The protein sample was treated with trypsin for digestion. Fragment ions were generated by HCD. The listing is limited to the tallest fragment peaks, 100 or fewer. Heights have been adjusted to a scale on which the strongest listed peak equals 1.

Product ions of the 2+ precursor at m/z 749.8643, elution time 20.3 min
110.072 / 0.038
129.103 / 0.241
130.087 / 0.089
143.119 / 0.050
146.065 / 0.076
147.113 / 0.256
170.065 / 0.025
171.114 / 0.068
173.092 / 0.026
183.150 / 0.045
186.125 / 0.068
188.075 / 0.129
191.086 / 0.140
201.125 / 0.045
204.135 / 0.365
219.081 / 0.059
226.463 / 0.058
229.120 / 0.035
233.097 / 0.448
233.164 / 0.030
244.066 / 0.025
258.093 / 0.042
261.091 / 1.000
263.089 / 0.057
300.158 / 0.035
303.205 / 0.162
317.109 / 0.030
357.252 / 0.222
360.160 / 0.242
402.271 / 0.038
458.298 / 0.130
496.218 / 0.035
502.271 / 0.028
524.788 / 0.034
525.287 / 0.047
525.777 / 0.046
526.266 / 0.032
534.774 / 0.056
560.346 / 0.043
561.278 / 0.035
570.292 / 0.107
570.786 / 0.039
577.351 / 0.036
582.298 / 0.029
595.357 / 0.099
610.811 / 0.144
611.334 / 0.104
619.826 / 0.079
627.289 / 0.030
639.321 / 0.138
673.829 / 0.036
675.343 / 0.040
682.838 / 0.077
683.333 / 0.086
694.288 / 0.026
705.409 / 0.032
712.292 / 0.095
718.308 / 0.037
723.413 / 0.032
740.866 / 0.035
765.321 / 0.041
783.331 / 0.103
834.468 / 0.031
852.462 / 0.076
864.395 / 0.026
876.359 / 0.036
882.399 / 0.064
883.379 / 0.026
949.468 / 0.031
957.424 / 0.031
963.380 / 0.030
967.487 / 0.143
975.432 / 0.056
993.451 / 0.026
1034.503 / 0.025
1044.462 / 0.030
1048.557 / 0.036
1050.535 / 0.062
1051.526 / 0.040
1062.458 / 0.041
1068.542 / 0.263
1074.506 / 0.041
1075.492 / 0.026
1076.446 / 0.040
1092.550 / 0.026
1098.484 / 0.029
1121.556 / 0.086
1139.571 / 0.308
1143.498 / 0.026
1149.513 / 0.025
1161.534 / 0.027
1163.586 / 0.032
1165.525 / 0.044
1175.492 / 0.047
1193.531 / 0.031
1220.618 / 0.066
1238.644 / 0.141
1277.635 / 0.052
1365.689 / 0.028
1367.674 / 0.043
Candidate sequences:
* MEVATDEQHTPIK 99%
Formula: C63H103N17O23S
Backbone bonds with an ion: 11 of 12
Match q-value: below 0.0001
Observed mass: 1497.714 Da
Explained peaks: 147.113 is y1; 357.252 is y3; 458.298 is y4; 595.357 is y5; 723.413 is y6; 852.462 is y7; 967.487 is y8; 1068.542 is y9; 534.774 is y9^2; 1139.571 is y10; 570.292 is y10^2; 1238.644 is y11; 619.826 is y11^2; 1367.674 is y12; 261.091 is b2; 360.160 is b3; 129.103 is y1-H2O; 130.087 is y1-NH3; 577.351 is y5-H2O; 705.409 is y6-H2O; 949.468 is y8-H2O; 1050.535 is y9-H2O; 526.266 is y9-NH3^2; 1121.556 is y10-H2O; 561.278 is y10-H2O^2; 1220.618 is y11-H2O; 610.811 is y11-H2O^2; 675.343 is y12-H2O^2; 233.097 is a2; 740.866 is precursor-H2O^2; 143.119 is internal VA-CO; 171.114 is internal VA; 173.092 is internal AT; 201.125 is internal EV-CO; 229.120 is internal EV; 300.158 is internal EVA; 496.218 is internal EQHT; 110.072 is imm(H)